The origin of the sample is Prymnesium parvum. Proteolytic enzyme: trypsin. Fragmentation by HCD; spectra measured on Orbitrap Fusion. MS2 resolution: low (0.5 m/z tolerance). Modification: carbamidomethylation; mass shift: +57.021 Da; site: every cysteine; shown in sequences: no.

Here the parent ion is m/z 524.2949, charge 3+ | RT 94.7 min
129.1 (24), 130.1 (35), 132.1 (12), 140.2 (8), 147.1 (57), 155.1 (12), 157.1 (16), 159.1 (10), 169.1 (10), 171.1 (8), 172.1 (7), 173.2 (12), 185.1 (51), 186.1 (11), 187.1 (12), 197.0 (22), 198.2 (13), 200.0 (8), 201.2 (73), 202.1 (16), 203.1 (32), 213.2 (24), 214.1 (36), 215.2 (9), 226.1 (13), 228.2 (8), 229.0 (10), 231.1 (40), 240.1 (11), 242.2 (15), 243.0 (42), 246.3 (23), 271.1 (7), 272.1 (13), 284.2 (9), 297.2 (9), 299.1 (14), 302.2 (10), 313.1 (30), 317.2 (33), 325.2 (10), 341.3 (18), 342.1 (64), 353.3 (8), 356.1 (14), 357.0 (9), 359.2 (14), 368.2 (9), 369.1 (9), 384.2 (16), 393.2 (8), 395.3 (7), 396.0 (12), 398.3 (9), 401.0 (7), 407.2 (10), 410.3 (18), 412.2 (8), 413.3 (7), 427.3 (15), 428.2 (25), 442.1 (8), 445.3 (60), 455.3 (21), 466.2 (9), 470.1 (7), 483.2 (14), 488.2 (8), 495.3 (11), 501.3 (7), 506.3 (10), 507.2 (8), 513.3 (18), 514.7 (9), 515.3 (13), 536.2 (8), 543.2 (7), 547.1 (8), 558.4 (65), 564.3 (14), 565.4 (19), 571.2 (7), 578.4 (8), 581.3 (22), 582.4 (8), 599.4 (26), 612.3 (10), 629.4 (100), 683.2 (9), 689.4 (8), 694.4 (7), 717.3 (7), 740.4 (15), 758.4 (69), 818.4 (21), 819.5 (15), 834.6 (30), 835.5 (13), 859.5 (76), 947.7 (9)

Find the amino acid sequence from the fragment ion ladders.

Precursor: m/z 524.2949; charge: 3+; neutral mass: 1569.863 Da.

y ladder as read from the C-terminus, with water plus a proton (19.018) as the base:
y1 147.1: +128.1 = K/Q
y2 246.3: +99.2 = V
y3 317.2: +70.9 = A
y4 445.3: +128.1 = K/Q
y5 558.4: +113.1 = L/I
y6 629.4: +71.0 = A
y7 758.4: +129.0 = E
y8 859.5: +101.1 = T
Delta (MH+ - last y): 711.4 = a gap (residues unknown)

b series read N-terminus first; origin at a proton (1.007):
b2 214.1: +213.1 = perhaps G + R, or N + V (order unknown)
b3 342.1: +128.0 = K/Q
b4 455.3: +113.2 = L/I
b6 599.4: +144.1 = perhaps G + S (order unknown)

Given the precursor mass, the b ion at 599.4 and the y ion at 859.5 break bonds that are 113.0 apart: L/I

These steps get as far as <213.1>(K/Q)L<144.1>LTEAL(K/Q)AV(K/Q), leaving the gaps open. Each L may be isoleucine.

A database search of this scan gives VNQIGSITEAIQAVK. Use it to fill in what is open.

213.1 Da is VN, whose residues add up to 213.111.
144.1 Da is GS, whose residues add up to 144.053.
The whole peptide comes to 1569.873 Da, against 1569.863 measured.

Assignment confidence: very strong, 99%
Fragment assignments:
mz,ion
147.1,y1
246.3,y2
317.2,y3
445.3,y4
558.4,y5
629.4,y6
758.4,y7
859.5,y8
214.1,b2
342.1,b3
455.3,b4
599.4,b6
407.2,b8++
129.1,y1-H2O
130.1,y1-NH3
325.2,b3-NH3
581.3,b6-H2O
694.4,b7-H2O
427.3,y4-H2O or a4